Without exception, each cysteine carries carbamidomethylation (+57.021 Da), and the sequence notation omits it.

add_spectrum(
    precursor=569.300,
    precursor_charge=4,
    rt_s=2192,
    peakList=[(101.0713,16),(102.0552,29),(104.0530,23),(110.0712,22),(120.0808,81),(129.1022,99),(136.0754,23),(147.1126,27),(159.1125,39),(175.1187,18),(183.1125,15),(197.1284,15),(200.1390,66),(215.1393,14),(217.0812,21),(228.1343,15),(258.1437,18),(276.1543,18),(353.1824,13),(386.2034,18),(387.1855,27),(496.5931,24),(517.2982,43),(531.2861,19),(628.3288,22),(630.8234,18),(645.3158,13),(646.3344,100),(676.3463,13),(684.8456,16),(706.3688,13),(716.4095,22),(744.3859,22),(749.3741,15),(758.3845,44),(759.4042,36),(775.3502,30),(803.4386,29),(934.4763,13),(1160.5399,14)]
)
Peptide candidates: {"NIKFTKDRYDSFIELQEK": "very likely"}
PTMs: none
Elemental formula: C103H160N26O32
Calculated monoisotopic mass: 2273.1692 Da
Explained intensity: 60%
Bonds covered: 7 of 17
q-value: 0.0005
Taxon: Homo sapiens
Order not fixed by the main ion series: N1-I2, K3-S11, L15-Q16
Interpreted peaks: 101.0713 (Q immonium), 102.0552 (E immonium), 120.0808 (F immonium), 129.1022 (y1-H2O), 136.0754 (Y immonium), 147.1126 (y1), 200.1390 (a2), 228.1343 (b2), 258.1437 (y2-H2O), 276.1543 (y2), 386.2034 (y3-H2O), 387.1855 (y3-NH3), 517.2982 (y4), 628.3288 (y5-H2O), 646.3344 (y5), 684.8456 (b11++), 749.3741 (b12-H2O++), 758.3845 (b12++)

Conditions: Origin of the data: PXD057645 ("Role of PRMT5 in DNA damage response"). Organism: Homo sapiens. Sample conditions: treatment: untreated. For digestion, trypsin was used. Mass spectrometer Orbitrap Exploris 240, fragmentation HCD.